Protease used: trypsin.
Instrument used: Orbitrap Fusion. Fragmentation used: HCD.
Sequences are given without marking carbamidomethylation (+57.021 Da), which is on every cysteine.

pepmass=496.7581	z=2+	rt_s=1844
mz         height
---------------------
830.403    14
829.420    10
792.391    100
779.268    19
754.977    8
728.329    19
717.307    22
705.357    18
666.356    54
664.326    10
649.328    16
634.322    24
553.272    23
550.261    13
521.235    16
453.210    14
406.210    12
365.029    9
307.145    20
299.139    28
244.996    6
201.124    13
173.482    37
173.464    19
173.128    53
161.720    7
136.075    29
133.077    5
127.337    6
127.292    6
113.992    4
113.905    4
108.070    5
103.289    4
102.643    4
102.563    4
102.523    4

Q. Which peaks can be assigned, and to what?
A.
| m/z | ion |
|---|---|
| 307.145 | y2 |
| 406.210 | y3 |
| 521.235 | y4 |
| 634.322 | y5 |
| 705.357 | y6 |
| 792.391 | y7 |
| 201.124 | b2 |
| 173.128 | a2 |

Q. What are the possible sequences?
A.
- SLSALDVCK (prob. 0.99)

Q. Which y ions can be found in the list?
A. y2, y3, y4, y5, y6 and y7.